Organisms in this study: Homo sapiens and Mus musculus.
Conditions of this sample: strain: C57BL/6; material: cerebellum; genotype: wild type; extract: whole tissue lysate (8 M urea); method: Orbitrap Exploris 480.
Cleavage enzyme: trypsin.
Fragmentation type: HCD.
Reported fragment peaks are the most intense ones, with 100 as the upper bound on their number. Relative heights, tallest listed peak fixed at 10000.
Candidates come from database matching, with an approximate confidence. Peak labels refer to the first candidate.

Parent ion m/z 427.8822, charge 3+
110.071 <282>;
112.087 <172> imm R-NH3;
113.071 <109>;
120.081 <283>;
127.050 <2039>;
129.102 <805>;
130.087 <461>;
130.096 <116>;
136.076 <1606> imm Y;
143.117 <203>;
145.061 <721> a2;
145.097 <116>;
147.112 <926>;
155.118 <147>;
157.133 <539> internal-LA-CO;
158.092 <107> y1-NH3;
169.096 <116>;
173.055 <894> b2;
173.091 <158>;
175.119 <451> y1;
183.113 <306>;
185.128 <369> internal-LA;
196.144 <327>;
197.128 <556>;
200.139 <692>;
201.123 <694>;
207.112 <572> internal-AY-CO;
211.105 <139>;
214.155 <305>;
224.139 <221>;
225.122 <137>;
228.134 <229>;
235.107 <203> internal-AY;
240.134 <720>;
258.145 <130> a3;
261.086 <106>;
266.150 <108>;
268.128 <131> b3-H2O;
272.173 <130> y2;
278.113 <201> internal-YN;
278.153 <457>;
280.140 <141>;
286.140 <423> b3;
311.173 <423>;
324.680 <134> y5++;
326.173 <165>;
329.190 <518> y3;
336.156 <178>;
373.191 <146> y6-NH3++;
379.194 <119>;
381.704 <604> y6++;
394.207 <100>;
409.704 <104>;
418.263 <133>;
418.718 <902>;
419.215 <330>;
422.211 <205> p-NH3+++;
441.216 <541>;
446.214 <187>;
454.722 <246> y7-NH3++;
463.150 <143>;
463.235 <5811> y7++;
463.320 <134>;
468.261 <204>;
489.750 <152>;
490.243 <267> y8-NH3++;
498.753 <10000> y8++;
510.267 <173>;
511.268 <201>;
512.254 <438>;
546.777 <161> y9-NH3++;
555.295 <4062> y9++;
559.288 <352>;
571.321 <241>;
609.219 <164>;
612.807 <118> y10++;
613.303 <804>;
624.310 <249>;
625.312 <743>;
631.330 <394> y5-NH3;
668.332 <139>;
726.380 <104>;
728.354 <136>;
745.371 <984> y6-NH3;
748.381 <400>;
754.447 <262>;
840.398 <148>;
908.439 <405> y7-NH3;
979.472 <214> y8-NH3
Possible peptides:
  GDLAYNYRGPR: 99%
Modifications: none
Mass error: -1.1 ppm
Explained intensity: 62%
Bond coverage: 9 of 10
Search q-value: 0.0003
Residues whose order the peaks leave open: Y7-R8